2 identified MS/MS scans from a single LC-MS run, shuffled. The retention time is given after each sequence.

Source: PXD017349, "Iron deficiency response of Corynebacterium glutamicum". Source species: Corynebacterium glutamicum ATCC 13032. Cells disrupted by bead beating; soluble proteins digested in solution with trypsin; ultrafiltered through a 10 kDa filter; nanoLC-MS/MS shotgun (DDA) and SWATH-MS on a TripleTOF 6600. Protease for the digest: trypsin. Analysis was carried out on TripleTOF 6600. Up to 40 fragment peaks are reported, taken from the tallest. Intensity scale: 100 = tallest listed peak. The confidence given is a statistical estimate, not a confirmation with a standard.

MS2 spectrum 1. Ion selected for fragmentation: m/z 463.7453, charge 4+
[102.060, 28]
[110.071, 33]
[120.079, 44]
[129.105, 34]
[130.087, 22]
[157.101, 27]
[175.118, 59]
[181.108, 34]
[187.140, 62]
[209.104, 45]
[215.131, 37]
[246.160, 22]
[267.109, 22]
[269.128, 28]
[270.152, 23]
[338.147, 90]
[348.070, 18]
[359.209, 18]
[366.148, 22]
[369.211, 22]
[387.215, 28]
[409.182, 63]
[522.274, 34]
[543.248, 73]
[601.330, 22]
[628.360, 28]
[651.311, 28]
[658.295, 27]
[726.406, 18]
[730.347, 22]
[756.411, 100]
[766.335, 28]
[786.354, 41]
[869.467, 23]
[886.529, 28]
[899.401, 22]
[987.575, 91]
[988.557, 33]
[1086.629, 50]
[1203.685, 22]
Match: AHEALEDVTIERELAR
Confidence: confident
Other candidates: nothing close
Explained peaks: 110.071 (H immonium), 175.118 (y1+), 181.108 (a2+), 209.104 (b2+), 246.160 (y2+), 267.109 (int(HE)), 338.147 (b3+), 387.215 (y6++), 409.182 (b4+), 522.274 (b5+), 601.330 (y10++), 651.311 (b6+), 756.411 (y6-NH3+), 766.335 (b7+), 869.467 (y7-NH3+), 987.575 (y8+), 1086.629 (y9+)
tR = 51.5 min

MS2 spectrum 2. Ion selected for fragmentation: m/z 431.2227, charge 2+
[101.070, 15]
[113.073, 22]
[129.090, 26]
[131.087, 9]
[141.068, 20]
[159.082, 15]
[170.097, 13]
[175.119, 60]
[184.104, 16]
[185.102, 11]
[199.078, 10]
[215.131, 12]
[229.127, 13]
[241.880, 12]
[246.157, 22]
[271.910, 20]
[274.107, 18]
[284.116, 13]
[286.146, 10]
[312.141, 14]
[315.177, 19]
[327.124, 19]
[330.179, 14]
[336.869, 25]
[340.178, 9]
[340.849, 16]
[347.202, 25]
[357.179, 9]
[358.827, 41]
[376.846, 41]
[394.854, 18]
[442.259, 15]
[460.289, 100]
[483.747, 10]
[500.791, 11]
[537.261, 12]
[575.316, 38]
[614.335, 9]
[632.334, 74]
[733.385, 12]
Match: AGTGDLTAR
Confidence: confident
Other candidates: nothing close
Explained peaks: 101.070 (a2+), 175.119 (y1+), 229.127 (y2-NH3+), 246.157 (y2+), 330.179 (y3-NH3+), 347.202 (y3+), 460.289 (y4+), 575.316 (y5+), 632.334 (y6+), 733.385 (y7+)
tR = 13.5 min